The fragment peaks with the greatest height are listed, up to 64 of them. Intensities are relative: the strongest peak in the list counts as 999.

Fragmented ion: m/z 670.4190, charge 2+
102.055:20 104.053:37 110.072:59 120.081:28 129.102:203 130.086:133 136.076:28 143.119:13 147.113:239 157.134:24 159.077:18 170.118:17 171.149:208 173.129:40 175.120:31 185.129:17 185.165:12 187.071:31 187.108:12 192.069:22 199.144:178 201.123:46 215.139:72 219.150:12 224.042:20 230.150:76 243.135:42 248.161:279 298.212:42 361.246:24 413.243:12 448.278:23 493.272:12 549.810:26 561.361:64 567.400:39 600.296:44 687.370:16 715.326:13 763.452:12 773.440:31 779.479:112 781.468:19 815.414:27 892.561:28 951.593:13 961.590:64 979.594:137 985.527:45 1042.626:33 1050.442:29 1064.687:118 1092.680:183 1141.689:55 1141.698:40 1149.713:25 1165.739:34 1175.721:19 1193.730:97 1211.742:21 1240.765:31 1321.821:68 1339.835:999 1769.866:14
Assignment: VVVLRPDLSLTK [99%]
Mods: none
Chemical formula: C61H110N16O17
Theoretical neutral mass: 1338.8235 Da
Matched intensity: 80%
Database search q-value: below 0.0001
Protein: Chorismate mutase AroH (aroH, P19080)
Residues: 112-123
Species: Bacillus subtilis
Observed mass: 1338.823 Da
Order not shown by the fragments: L4-R5, P6-D7
Peaks accounted for: {"y1-H2O": 129.102, "y1-NH3": 130.086, "y1": 147.113, "a2": 171.149, "LS-CO internal": 173.129, "b2": 199.144, "LS internal": 201.123, "LT internal": 215.139, "y2-H2O": 230.150, "y2": 248.161, "b3": 298.212, "y3": 361.246, "y4": 448.278, "y5": 561.361, "b5": 567.400, "y7": 773.440, "b7": 779.479, "b8": 892.561, "a9": 951.593, "b9-H2O": 961.590, "b9": 979.594, "y9": 1042.626, "a10": 1064.687, "b10": 1092.680, "y10": 1141.698, "a11": 1165.739, "b11-H2O": 1175.721, "b11": 1193.730, "y11": 1240.765, "parent": 1339.835}

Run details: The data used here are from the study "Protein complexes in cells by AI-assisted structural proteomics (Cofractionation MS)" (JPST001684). Taxonomy: Bacillus subtilis subsp. subtilis str. 168. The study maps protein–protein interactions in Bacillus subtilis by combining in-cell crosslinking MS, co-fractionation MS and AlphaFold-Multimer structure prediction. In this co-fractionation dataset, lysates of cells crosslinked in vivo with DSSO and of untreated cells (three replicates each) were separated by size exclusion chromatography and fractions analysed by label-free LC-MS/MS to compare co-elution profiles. Sample conditions: strain: 168. The sample was digested using trypsin. Which instrument? Q Exactive.